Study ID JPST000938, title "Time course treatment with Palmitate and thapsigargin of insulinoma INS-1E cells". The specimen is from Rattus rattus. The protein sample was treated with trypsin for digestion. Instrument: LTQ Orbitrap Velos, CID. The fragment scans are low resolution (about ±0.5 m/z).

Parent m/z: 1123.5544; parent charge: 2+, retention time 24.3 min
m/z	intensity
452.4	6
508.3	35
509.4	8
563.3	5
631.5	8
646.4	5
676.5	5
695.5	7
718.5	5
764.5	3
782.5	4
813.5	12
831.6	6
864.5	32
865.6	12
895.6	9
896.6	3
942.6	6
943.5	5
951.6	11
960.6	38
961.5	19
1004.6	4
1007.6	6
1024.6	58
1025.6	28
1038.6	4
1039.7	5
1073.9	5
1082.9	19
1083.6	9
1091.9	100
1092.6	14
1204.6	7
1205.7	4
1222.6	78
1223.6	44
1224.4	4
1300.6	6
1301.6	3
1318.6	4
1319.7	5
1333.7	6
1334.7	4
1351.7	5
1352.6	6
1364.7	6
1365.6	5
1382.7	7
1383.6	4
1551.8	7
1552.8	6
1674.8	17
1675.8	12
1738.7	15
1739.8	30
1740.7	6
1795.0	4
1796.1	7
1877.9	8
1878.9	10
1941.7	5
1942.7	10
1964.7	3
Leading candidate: [iTRAQ8plex]-M[Oxidation]NESLEPSSSPGSN[Deamidated]GK[iTRAQ8plex]
Probability: 98%
PTMs: an iTRAQ 8-plex tag on the N-terminus, oxidation on M1, deamidation on N14 and an iTRAQ 8-plex tag on K16; Calculated mass: 2245.0994 Da; Precursor mass error: -2.3 ppm; Share of listed intensity explained: 52%; Bond coverage: 11 of 15; Residues whose order the peaks leave open: N2-E3, P11-N14
Matched peaks:
1222.6	y10
1024.6	b6
1223.6	y10 iso1
508.3	y2
864.5	y6
1025.6	b6 iso1
1738.7	b14
865.6	y6 iso1
951.6	y7
895.6	b5
509.4	y2 iso1
1382.7	b10
1796.1	b15
1551.8	y13
1204.6	y10-18
695.5	b3
452.4	b1
1364.7	b10-18
1333.7	y11-18
1007.6	b6-17
1552.8	y13 iso1
1351.7	y11
563.3	y9^2+
676.5	y11^2+
1038.6	y8
782.5	b4
1383.6	b10 iso1
1795.0	y15
896.6	b5 iso1
764.5	b4-18